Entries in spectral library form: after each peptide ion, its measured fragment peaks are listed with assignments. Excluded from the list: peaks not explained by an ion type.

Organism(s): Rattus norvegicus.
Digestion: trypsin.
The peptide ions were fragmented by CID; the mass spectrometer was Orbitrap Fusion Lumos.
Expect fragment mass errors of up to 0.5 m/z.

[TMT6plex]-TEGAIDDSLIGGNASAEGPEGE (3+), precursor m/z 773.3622
431.16  252 [y4]
488.22  550 [y5]
570.28  122 [b4-H2O]
617.20  498 [y6]
651.56  408 [b11²⁺]
688.11  247 [y7]
701.32  156 [b5]
763.49  177 [b14-H2O²⁺]
816.05  481 [b15²⁺]
842.62  700 [b16-H2O²⁺]
846.28  122 [y9]
916.16  1000 [b17²⁺]
944.68  291 [b18²⁺]
1017.53  191 [y11]
1057.73  250 [b20²⁺]
1074.42  299 [y12]
1075.41  149 [y12 isotope]
1086.10  179 [b21²⁺]
1131.56  417 [b9]
1132.55  121 [b9 isotope]
1244.61  522 [b10]
1245.63  328 [b10 isotope]
Confidence in the match: 99%

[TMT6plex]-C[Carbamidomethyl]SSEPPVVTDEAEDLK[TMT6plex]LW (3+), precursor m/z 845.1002
318.25  86 [y2]
693.33  177 [b4]
751.52  81 [b12²⁺]
771.47  39 [y4-NH3]
788.72  59 [y4]
873.56  59 [b14²⁺]
903.60  49 [y5]
930.15  215 [b15²⁺]
986.53  52 [b7]
987.57  31 [b7 isotope]
1085.54  63 [b8]
1108.84  1000 [b16²⁺]
Confidence in the match: 99%

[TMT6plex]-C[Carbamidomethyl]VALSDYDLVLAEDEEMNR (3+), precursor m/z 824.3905
289.18  44 [y2]
420.18  68 [y3]
549.26  95 [y4]
633.94  357 [b9²⁺]
673.35  104 [b4]
678.21  80 [y5]
683.55  1000 [b10²⁺]
740.08  717 [b11²⁺]
760.46  38 [b5]
775.54  503 [b12²⁺]
793.28  170 [y6]
794.29  57 [y6 isotope]
840.03  92 [b13²⁺]
875.42  43 [b6]
904.37  66 [y7-H2O]
905.33  71 [y7-NH3]
922.39  253 [y7]
923.35  104 [y7 isotope]
975.37  61 [y8-H2O]
976.39  105 [y8-NH3]
993.38  266 [y8]
994.35  112 [y8 isotope]
1026.71  121 [b16²⁺]
1089.44  54 [y9-NH3]
1106.50  184 [y9]
1107.49  72 [y9 isotope]
1153.58  153 [b8]
1154.48  101 [b8 isotope]
1266.68  87 [b9]
1267.60  48 [b9 isotope]
1365.72  172 [b10]
1366.78  97 [b10 isotope]
1478.89  46 [b11]
Confidence in the match: 99%